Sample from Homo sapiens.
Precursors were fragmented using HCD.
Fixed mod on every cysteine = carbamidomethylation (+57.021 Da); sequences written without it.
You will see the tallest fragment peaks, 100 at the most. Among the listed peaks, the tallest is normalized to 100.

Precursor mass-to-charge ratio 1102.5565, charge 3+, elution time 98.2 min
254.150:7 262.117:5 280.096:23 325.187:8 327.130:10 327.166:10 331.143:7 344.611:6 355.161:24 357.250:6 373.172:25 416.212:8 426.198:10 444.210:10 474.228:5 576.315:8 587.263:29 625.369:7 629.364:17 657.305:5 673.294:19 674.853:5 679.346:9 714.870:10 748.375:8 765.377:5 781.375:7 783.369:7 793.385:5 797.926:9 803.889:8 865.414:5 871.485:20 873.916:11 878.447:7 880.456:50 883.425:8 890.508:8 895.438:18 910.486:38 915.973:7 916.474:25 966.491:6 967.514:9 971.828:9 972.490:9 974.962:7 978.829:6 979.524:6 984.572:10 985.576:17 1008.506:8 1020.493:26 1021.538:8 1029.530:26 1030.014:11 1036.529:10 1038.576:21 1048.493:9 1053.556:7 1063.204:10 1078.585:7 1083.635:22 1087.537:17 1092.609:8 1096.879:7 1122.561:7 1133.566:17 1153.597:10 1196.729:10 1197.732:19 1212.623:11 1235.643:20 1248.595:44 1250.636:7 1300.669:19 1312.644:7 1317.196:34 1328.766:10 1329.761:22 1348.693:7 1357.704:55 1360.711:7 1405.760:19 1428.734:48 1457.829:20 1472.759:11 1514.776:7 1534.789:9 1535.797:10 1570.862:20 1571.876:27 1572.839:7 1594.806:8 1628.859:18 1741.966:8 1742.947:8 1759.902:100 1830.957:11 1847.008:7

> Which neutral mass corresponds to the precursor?
3304.648 Da, from (m/z − 1.00728) × 3.

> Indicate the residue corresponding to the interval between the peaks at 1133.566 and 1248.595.
A residue mass of 115.027, that of aspartate (D), matches the observed gap of 115.029.

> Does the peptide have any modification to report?
Nope.

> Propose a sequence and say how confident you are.
LSGDWNPLHIDPNFASLAGFDKPILHGLCT (confident)

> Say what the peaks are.
y2 (280.10), NPL internal (325.19), DPN internal (327.13), GLC internal (331.14), b4-H2O (355.16), b4 (373.17), PLHID internal (576.32), y5 (587.26), b6 (673.29), y12^2 (679.35), y13^2 (714.87), b14^2 (803.89), b8-H2O (865.41), b16-H2O^2 (873.92), b8 (883.43), y8 (910.49), y18-NH3^2 (972.49), b9 (1020.49), y9-NH3 (1021.54), y19^2 (1029.53), y9 (1038.58), precursor-NH3^3 (1096.88), b10 (1133.57), y10 (1153.60), b11 (1248.60), y11 (1300.67), y24^2 (1317.20), y12 (1357.70), y13 (1428.73), y15 (1628.86)

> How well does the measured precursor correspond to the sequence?
Calculation gives m/z 1102.5519, hence an error of +4.2 ppm.